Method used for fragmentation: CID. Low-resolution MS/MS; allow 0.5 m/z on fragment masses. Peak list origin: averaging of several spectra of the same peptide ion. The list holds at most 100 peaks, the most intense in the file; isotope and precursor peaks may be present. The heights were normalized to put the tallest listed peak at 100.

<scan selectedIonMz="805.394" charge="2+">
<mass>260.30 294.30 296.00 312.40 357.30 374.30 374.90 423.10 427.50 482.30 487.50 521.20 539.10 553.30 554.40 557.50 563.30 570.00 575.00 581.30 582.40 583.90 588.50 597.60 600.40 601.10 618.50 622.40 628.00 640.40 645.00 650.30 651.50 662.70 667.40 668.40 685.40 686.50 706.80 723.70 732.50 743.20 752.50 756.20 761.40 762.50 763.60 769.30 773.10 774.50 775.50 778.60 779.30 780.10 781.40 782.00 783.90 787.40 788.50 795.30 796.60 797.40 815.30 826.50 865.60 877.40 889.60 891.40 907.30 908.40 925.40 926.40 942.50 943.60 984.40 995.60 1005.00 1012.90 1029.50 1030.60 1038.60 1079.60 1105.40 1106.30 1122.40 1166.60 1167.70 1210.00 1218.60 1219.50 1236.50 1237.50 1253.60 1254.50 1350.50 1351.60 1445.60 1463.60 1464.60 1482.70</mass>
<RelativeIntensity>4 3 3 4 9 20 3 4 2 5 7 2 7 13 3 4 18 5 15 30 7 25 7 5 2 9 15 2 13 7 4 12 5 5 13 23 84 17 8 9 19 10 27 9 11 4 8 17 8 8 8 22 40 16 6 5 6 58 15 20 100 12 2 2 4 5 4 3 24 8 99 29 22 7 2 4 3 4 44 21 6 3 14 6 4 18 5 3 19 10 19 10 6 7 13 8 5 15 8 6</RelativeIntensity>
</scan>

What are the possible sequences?
Q[Gln->pyro-Glu]SSASHSEQPTINLK (99%)

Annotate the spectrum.
260.30 (y2+), 374.30 (y3+), 553.30 (a6+ or b11-H2O++), 563.30 (b6-H2O+), 581.30 (b6+), 582.40 (b6+ isotope), 583.90 (y10++), 588.50 (y5+), 650.30 (b7-H2O+), 667.40 (y6-H2O+), 668.40 (y6-NH3+), 685.40 (y6+), 686.50 (y6+ isotope), 732.50 (b14++), 769.30 (a8+), 779.30 (b8-H2O+), 796.60 (parent-H2O++), 907.30 (b9-H2O+), 925.40 (b9+), 926.40 (b9+ isotope), 942.50 (y8+), 943.60 (y8+ isotope), 1029.50 (y9+), 1030.60 (y9+ isotope), 1105.40 (b11-H2O+), 1106.30 (b11-H2O+ isotope), 1166.60 (y10+), 1167.70 (y10+ isotope), 1218.60 (b12-H2O+), 1236.50 (b12+), 1237.50 (b12+ isotope), 1253.60 (y11+), 1350.50 (b13+), 1351.60 (b13+ isotope), 1445.60 (b14-H2O+), 1463.60 (b14+), 1464.60 (b14+ isotope)